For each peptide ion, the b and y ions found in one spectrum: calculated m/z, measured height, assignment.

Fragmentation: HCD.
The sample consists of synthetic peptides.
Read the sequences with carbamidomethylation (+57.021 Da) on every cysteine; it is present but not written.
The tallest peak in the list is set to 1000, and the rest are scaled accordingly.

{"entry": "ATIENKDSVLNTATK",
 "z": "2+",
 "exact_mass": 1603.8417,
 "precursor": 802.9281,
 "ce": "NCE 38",
 "MZ": [147.1128, 173.0921, 248.1605, 286.1761, 319.1976, 415.2187, 420.2453, 529.2617, 534.2882, 538.8010, 595.8224, 643.8329, 647.3723, 657.3566, 660.3437, 716.8857, 746.4407, 772.3835, 833.4727, 859.4156, 948.4996, 958.4840, 1071.5681, 1076.5946, 1185.6110, 1190.6376, 1286.6587, 1319.6802, 1432.7642],
 "i": [551, 694, 1000, 122, 439, 275, 531, 92, 633, 102, 92, 31, 602, 214, 51, 51, 143, 163, 500, 102, 684, 194, 102, 245, 71, 235, 41, 163, 31],
 "label": ["y1", "b2", "y2", "b3", "y3", "b4", "y4", "b5", "y5", "y10++", "y11++", "b12++", "y6", "b6", "y12++", "y13++", "y7", "b7", "y8", "b8", "y9", "b9", "b10", "y10", "b11", "y11", "b12", "y12", "y13"]}

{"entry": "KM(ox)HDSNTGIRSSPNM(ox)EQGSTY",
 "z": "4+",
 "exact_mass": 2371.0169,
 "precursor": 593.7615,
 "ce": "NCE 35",
 "MZ": [182.0812, 264.6154, 276.1376, 283.1288, 308.1314, 365.1529, 413.1966, 415.6767, 444.2104, 476.5614, 500.7295, 514.5757, 528.2235, 563.5875, 578.7800, 606.6017, 622.2960, 649.2879, 665.8121, 668.2950, 714.3384, 771.3599, 771.8463, 844.8776, 909.3989, 1001.9389],
 "i": [1000, 30, 70, 470, 40, 40, 30, 40, 60, 20, 40, 220, 60, 270, 40, 90, 90, 50, 270, 110, 20, 520, 440, 190, 180, 30],
 "label": ["y1", "b4++", "b2", "y2", "b5++", "b6++", "b3", "b7++", "b12+++", "b13+++", "b9++", "b14+++", "b4", "b15+++", "b10++", "b16+++", "b11++", "b17+++", "b12++", "b18+++", "b13++", "b14++", "y14++", "b15++", "b16++", "b18++"]}

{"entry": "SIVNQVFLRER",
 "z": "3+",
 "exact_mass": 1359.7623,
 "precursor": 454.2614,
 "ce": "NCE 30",
 "MZ": [175.1190, 201.1234, 360.7112, 410.2454, 474.2747, 531.2961, 580.8304, 637.3724, 720.4152, 819.4835],
 "i": [60, 100, 10, 20, 50, 300, 1000, 10, 20, 10],
 "label": ["y1", "b2", "y5++", "y6++", "y7++", "y8++", "y9++", "y10++", "y5", "y6"]}